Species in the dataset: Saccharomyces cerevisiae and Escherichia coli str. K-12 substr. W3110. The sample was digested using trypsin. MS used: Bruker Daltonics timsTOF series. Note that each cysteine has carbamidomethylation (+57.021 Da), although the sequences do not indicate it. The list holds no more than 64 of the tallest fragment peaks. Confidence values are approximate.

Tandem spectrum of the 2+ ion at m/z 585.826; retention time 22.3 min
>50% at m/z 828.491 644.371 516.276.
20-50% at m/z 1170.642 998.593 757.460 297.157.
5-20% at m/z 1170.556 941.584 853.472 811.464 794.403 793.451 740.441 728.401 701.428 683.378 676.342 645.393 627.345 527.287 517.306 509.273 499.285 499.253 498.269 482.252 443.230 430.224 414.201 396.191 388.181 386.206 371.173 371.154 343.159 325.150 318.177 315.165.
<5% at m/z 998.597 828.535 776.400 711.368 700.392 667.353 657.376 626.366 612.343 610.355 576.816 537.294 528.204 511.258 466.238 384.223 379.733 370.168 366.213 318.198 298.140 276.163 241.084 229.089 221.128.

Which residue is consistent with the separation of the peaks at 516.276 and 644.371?
Observed 128.095, residue mass 128.095, matched to lysine (K).

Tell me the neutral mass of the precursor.
1169.637 Da, from (m/z − 1.00728) × 2.

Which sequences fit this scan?
GDGIAIKPTGNK - 99%

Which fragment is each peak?
315.165 a4, 318.177 y3, 325.150 b4-H2O, 343.159 b4, 370.168 int. PTGN, 384.223 int. KPTG, 386.206 a5, 396.191 b5-H2O, 414.201 b5, 498.269 y5-H2O, 499.253 y5-NH3, 499.285 a6, 509.273 b6-H2O, 516.276 y5, 527.287 b6, 576.816 parent-H2O²⁺, 626.366 y6-H2O, 627.345 y6-NH3, 644.371 y6, 740.441 y7-NH3, 757.460 y7, 811.464 y8-NH3, 828.491 y8, 853.472 b9, 941.584 y9, 998.597 y10, 1170.642 parent